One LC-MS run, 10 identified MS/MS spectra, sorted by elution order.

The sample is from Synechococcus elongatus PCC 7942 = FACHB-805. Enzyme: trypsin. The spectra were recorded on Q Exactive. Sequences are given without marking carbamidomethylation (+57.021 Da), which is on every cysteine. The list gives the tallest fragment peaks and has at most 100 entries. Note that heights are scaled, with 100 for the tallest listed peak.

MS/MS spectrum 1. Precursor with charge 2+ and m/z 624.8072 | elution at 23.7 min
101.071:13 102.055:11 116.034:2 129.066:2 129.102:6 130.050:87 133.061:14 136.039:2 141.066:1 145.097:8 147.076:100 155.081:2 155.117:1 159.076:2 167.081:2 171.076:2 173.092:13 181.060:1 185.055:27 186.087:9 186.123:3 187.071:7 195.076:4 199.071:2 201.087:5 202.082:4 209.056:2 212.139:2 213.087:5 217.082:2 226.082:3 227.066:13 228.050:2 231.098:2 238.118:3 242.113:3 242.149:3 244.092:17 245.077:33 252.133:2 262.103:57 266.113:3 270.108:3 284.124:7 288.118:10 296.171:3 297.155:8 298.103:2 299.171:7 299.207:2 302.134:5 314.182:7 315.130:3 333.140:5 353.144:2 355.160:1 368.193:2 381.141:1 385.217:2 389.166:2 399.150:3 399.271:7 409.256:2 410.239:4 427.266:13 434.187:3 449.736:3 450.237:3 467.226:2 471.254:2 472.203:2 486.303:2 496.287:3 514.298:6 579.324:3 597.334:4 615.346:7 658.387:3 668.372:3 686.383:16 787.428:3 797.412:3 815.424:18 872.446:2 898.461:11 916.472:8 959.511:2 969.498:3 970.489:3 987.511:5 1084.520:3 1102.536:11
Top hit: KGQLSTAETADQ
Probability: 0.99
Theoretical neutral mass: 1247.5994 Da
Ion assignments: imm. Q = 101.071, imm. E = 102.055, y1-18 = 129.066, y1-17 = 130.050, int TA-28 = 145.097, y1 = 147.076, int TA-18 = 155.081, int AD-28 = 159.076, int TA = 173.092, int GQ = 186.087, b2 = 186.123, int AD = 187.071, int AE = 201.087, int ET-18 = 213.087, int ET = 231.098, int QL = 242.149, y2-18 = 244.092, y2-17 = 245.077, y2 = 262.103, int TAD-18 = 270.108, int TAE-18 = 284.124, int TAD = 288.118, b3-18 = 296.171, b3-17 = 297.155, b6-18^2 = 299.171, int TAE = 302.134, b3 = 314.182, y3-18 = 315.130, y3 = 333.140, int STAE = 389.166, a4 = 399.271, b4-18 = 409.256, b4-17 = 410.239, b4 = 427.266, y4 = 434.187, b9-18^2 = 449.736, b9-18^2+i = 450.237, a5 = 486.303, b5-18 = 496.287, b5 = 514.298, b6-18 = 597.334, b6 = 615.346, a7 = 658.387, b7-18 = 668.372, b7 = 686.383, a8 = 787.428, b8-18 = 797.412, b8 = 815.424, b9-18 = 898.461, b9 = 916.472, a10 = 959.511, b10-18 = 969.498, b10-17 = 970.489, b10 = 987.511, b11-18 = 1084.520, b11 = 1102.536

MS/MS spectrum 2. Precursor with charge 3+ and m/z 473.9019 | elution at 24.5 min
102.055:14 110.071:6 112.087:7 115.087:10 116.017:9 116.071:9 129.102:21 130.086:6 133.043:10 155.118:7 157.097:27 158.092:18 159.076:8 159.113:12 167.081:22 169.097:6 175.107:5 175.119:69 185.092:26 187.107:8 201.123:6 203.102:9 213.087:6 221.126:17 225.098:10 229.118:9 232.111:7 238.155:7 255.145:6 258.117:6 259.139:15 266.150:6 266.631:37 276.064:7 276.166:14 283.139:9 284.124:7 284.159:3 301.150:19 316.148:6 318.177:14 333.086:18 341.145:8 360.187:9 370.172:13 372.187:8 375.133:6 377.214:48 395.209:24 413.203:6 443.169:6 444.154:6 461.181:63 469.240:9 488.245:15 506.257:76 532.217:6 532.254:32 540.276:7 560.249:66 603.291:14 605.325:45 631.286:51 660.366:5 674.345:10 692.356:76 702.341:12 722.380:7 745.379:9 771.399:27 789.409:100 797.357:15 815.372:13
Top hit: KGDCVAPSVETTR
Probability: 0.99
Theoretical neutral mass: 1418.6824 Da
Protein match: Phosphate-binding protein (Synpcc7942_2444, Q31KE5)
Ion assignments: imm. E = 102.055, imm. R-17 = 112.087, imm. C(cam) = 133.043, int PS-28 = 157.097, y1-17 = 158.092, int SV-28 = 159.113, int PS-18 = 167.081, b2-17 = 169.097, int TT-28 = 175.107, y1 = 175.119, int PS = 185.092, int SV = 187.107, int VE-28 = 201.123, int TT = 203.102, int VE = 229.118, y2-17 = 259.139, int PSV-18 = 266.150, int DC = 276.064, y2 = 276.166, b3-18 = 283.139, b3-17 = 284.124, int PSV = 284.159, b3 = 301.150, b6^2 = 316.148, int GDC = 333.086, y3-17 = 360.187, int DCV = 375.133, y3 = 377.214, y7^2 = 395.209, int PSVE = 413.203, b4-18 = 443.169, b4-17 = 444.154, b4 = 461.181, y4-18 = 488.245, y4 = 506.257, a5 = 532.254, b5 = 560.249, a6 = 603.291, y5 = 605.325, b6 = 631.286, y6-18 = 674.345, y6 = 692.356, y7-18 = 771.399, y7 = 789.409, b8-18 = 797.357, b8 = 815.372

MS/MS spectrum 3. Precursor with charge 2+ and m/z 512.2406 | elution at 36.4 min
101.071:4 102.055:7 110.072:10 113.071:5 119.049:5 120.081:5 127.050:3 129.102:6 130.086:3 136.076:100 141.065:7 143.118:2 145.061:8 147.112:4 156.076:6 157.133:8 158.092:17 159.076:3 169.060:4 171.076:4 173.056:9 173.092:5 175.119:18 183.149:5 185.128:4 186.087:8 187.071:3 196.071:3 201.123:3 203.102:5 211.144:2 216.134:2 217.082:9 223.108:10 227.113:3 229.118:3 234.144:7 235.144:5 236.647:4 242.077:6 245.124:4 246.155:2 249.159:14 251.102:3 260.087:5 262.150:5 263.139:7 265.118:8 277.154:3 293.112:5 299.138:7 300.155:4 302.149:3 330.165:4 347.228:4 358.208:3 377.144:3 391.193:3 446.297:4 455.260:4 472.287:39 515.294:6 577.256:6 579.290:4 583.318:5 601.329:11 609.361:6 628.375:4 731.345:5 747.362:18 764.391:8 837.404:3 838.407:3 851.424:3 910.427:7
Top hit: DGSYEPLSR
Probability: 0.99
Theoretical neutral mass: 1022.4669 Da
Protein match: Phosphate-binding protein (Synpcc7942_2444, Q31KE5)
Ion assignments: imm. E = 102.055, imm. Y = 136.076, a2 = 145.061, y1-17 = 158.092, b2 = 173.056, y1 = 175.119, int PL-28 = 183.149, int LS = 201.123, int PL = 211.144, int SY-28 = 223.108, y4^2 = 236.647, b3-18 = 242.077, y2-17 = 245.124, int SY = 251.102, b3 = 260.087, y2 = 262.150, int YE-28 = 265.118, int YE = 293.112, y3-17 = 358.208, y4-17 = 455.260, y4 = 472.287, y5-18 = 583.318, y5 = 601.329, y6-17 = 747.362, y6 = 764.391, y7 = 851.424

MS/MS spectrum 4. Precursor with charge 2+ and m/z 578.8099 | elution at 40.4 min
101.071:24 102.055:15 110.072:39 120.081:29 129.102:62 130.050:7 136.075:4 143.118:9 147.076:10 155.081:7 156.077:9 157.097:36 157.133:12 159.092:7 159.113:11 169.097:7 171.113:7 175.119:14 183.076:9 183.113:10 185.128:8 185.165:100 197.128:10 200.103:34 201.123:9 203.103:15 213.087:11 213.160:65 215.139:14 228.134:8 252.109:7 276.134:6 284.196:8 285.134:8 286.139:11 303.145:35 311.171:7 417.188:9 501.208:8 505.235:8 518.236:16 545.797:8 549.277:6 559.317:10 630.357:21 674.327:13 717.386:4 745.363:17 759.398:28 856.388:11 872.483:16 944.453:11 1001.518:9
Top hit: VLAQAGVTNHF
Probability: 0.99
Theoretical neutral mass: 1155.6037 Da
Ion assignments: imm. Q = 101.071, imm. H = 110.072, imm. F = 120.081, int GV-28 = 129.102, int GV = 157.097, int LA-28 = 157.133, int VT-18 = 183.113, int LA = 185.128, a2 = 185.165, int AQ = 200.103, int VT = 201.123, b2 = 213.160, int AGV = 228.134, int NH = 252.109, b3 = 284.196, y2-18 = 285.134, y2 = 303.145, y3 = 417.188, y4-17 = 501.208, y4 = 518.236, y6 = 674.327, y7 = 745.363, y8-17 = 856.388, y9 = 944.453

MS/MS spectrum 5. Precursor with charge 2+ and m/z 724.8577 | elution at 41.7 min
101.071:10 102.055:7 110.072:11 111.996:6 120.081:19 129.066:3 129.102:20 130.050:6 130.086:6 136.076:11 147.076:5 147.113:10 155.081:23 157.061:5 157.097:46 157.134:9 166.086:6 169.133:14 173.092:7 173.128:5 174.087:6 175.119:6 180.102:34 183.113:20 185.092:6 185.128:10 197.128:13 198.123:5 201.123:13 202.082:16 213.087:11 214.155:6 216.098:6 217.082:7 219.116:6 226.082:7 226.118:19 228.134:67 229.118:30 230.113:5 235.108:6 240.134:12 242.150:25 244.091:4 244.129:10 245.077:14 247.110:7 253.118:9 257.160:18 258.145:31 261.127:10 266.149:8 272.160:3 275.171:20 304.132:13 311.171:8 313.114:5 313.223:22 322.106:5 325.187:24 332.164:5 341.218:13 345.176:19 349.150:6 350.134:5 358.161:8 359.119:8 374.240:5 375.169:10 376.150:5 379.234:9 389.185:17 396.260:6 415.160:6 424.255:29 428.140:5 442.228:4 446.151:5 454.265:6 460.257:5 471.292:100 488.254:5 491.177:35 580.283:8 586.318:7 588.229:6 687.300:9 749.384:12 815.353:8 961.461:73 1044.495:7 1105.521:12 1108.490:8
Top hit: VGALM[+15.9949]PDYDPVQK
Probability: 0.99
Theoretical neutral mass: 1447.7017 Da
Protein match: ATP-dependent zinc metalloprotease FtsH (ftsH, Q31RJ0)
Ion assignments: imm. Q = 101.071, a2 = 129.102, y1-17 = 130.086, imm. Y = 136.076, y1 = 147.113, b2 = 157.097, b3 = 228.134, int GAL = 242.150, y2-18 = 257.160, y2-17 = 258.145, y2 = 275.171, a4 = 313.223, int PVQ = 325.187, int ALM[+15.9949] = 332.164, b4 = 341.218, y3 = 374.240, int PDY = 376.150, int GALM[+15.9949] = 389.185, b5-64 = 424.255, y4-17 = 454.265, a5 = 460.257, y4 = 471.292, b5 = 488.254, int PDYD = 491.177, y5 = 586.318, int PDYDP = 588.229, int PDYDPV = 687.300, y6 = 749.384, y8 = 961.461, y9-64 = 1044.495, y9 = 1108.490

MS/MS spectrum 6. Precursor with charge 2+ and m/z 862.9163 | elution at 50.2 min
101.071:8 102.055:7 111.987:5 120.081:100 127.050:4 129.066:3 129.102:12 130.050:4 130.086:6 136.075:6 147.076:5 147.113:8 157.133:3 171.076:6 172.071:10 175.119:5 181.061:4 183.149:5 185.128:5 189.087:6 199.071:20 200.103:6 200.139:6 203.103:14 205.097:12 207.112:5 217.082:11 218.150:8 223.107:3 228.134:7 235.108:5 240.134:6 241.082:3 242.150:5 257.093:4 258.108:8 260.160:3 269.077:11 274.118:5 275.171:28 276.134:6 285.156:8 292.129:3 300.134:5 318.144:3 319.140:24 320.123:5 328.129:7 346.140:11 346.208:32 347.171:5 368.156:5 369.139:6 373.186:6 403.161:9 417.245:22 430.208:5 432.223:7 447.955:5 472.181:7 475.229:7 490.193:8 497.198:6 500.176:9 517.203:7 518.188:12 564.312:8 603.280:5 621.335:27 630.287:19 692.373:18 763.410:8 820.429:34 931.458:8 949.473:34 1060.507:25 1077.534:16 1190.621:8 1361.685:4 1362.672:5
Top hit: ESFGNLQEGAAGFAAGAK
Probability: 0.99
Theoretical neutral mass: 1723.8166 Da
Ion assignments: imm. Q = 101.071, a1 = 102.055, imm. F = 120.081, int GA = 129.066, y1-18 = 129.102, y1-17 = 130.086, y1 = 147.113, int GN = 172.071, a2 = 189.087, b2-18 = 199.071, int GAA = 200.103, y2-18 = 200.139, int FG = 205.097, int SF-28 = 207.112, b2 = 217.082, y2 = 218.150, int NL = 228.134, int SF = 235.108, int LQ = 242.150, int QE = 258.108, int SFG-18 = 274.118, y3 = 275.171, int AGF = 276.134, int GNL = 285.156, int SFG = 292.129, int FGN = 319.140, b3-18 = 346.140, y4 = 346.208, int AAGF = 347.171, b4-18 = 403.161, y5 = 417.245, int FGNL = 432.223, b5-18 = 517.203, b5-17 = 518.188, y6 = 564.312, y7 = 621.335, b6-18 = 630.287, y8 = 692.373, y9 = 763.410, y10 = 820.429, y11-18 = 931.458, y11 = 949.473, y12-17 = 1060.507, y12 = 1077.534, y13 = 1190.621, y15 = 1361.685

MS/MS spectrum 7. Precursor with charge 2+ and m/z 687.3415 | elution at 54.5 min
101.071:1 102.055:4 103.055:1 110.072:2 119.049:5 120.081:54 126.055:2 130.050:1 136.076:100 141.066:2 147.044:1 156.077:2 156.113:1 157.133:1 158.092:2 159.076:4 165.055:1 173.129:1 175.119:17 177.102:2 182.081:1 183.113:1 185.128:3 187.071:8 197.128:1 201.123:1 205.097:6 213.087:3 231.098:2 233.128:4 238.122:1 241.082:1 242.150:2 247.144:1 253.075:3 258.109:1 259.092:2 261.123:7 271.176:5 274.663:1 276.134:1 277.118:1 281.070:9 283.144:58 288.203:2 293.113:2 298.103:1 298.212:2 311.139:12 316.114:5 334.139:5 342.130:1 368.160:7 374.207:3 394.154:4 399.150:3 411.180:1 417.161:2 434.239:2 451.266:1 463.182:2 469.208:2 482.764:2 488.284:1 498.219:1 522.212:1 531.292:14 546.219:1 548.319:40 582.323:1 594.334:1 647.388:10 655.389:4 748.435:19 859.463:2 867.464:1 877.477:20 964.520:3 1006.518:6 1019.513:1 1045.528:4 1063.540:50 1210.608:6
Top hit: YFGEETVPYLR
Probability: 0.99
Theoretical neutral mass: 1372.6663 Da
Protein match: Phycobiliprotein ApcE (apcE, P28035)
Ion assignments: imm. E = 102.055, imm. F = 120.081, imm. Y = 136.076, y1-17 = 158.092, int GE-28 = 159.076, int TV-28 = 173.129, y1 = 175.119, int FG-28 = 177.102, int TV-18 = 183.113, int GE = 187.071, int VP = 197.128, int TV = 201.123, int FG = 205.097, int ET-18 = 213.087, int ET = 231.098, int PY-28 = 233.128, int EE-18 = 241.082, int EE = 259.092, int PY = 261.123, y2-17 = 271.176, a2 = 283.144, y2 = 288.203, int GEE-18 = 298.103, b2 = 311.139, int GEE = 316.114, int FGE = 334.139, b3 = 368.160, int PYL = 374.207, int GEET = 417.161, y3-17 = 434.239, y3 = 451.266, int FGEE = 463.182, y4-17 = 531.292, y4 = 548.319, y5 = 647.388, y6 = 748.435, y7-18 = 859.463, y7 = 877.477, y8 = 1006.518, y9-18 = 1045.528, y9 = 1063.540, y10 = 1210.608

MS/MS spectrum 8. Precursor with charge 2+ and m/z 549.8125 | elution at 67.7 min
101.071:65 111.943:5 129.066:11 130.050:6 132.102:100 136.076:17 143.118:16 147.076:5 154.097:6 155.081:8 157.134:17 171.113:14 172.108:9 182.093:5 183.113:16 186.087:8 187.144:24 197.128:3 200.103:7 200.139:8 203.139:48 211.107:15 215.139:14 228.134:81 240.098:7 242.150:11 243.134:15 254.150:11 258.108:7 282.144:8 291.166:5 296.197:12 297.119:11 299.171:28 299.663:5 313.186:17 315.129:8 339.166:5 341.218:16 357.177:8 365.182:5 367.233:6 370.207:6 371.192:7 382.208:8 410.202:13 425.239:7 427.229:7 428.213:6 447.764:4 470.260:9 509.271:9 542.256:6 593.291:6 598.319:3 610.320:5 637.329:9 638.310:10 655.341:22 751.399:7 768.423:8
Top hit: LNLEQGLQAL
Probability: 0.99
Theoretical neutral mass: 1097.6081 Da
Protein match: Glutathione S-transferase (Synpcc7942_0788, Q31Q49)
Ion assignments: imm. Q = 101.071, y1 = 132.102, a2 = 200.139, y2 = 203.139, b2-17 = 211.107, b2 = 228.134, int EQG-18 = 297.119, int QGL = 299.171, y3-18 = 313.186, int EQG = 315.129, int NLE-18 = 339.166, b3 = 341.218, int NLE = 357.177, int GLQA = 370.207, int LEQ = 371.192, int QGLQ = 427.229, int LEQG = 428.213, b4 = 470.260, b5 = 598.319, b6-18 = 637.329, b6-17 = 638.310, b6 = 655.341, b7-17 = 751.399, b7 = 768.423

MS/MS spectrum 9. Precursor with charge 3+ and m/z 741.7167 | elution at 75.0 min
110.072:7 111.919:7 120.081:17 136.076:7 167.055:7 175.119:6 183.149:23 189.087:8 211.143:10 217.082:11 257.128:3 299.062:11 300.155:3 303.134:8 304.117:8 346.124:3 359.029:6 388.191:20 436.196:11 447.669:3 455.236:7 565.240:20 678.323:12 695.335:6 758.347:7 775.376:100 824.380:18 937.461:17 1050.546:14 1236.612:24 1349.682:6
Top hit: SEEVIHELIADLVPIETCR
Probability: 0.99
Theoretical neutral mass: 2222.1253 Da
Ion assignments: imm. H = 110.072, y1 = 175.119, int PI-28 = 183.149, a2 = 189.087, int PI = 211.143, b2 = 217.082, int IAD = 300.155, b3 = 346.124, y6^2 = 388.191, y3 = 436.196, y4 = 565.240, y5 = 678.323, b6 = 695.335, y6-17 = 758.347, y6 = 775.376, b7 = 824.380, b8 = 937.461, b9 = 1050.546, b11 = 1236.612, b12 = 1349.682

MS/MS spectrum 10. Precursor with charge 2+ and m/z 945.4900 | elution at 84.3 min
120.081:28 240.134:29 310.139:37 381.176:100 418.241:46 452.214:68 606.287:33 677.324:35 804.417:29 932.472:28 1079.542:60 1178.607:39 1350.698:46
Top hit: QTPAAATAVFQSLADAATR
Probability: 0.90
Theoretical neutral mass: 1888.9643 Da
Ion assignments: imm. F = 120.081, int PAA = 240.134, b3-17 = 310.139, b4-17 = 381.176, y4 = 418.241, b5-17 = 452.214, y8 = 804.417, y9 = 932.472, y10 = 1079.542, y11 = 1178.607, y13 = 1350.698